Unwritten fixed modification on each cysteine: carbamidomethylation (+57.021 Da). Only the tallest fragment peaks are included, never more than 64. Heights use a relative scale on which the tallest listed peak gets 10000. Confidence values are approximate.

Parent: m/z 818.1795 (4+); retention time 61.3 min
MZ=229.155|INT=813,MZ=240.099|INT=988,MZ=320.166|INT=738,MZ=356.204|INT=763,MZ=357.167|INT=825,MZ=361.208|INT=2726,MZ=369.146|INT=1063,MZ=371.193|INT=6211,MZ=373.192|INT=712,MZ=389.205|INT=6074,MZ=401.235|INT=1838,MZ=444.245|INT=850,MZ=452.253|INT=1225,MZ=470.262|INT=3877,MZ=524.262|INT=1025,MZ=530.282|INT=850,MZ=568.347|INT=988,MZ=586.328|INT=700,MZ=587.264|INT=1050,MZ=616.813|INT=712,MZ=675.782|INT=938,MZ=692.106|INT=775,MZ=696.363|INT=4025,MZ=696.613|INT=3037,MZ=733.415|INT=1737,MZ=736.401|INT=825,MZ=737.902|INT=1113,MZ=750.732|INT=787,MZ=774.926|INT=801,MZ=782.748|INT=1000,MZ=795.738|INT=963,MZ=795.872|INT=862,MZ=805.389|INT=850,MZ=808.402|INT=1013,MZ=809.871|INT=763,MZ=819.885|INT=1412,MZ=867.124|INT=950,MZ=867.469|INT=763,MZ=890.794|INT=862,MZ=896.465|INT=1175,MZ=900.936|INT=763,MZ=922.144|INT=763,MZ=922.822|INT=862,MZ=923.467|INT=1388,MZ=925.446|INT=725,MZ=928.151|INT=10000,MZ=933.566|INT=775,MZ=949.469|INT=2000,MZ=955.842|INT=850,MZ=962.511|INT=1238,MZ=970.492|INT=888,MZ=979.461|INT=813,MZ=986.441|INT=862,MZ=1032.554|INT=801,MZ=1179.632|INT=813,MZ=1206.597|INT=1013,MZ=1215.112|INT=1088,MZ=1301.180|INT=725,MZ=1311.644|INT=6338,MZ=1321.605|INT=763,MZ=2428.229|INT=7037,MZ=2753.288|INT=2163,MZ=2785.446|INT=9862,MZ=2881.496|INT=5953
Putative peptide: SSTIVPSGIPVHRPMGQTLPAGHDTPVFGASR
P(correct): 60%
Could also be: -
Observed mass: 3268.689 Da
Annotation:
361.208 a4
371.193 b4-18
389.205 b4
452.253 int. PSGIP
470.262 b5-18
928.151 y27(3+)
949.469 y9
1032.554 y30(3+)
1311.644 y13
2428.229 y23
2881.496 y28

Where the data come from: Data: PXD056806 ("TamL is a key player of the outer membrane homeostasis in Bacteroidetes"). Source organism: Flavobacterium johnsoniae. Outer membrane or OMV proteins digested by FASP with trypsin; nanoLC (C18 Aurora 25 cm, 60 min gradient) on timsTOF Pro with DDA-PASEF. Experimental condition: medium: CYE medium. Cleaved with trypsin. Mass spectrometer: timsTOF Pro.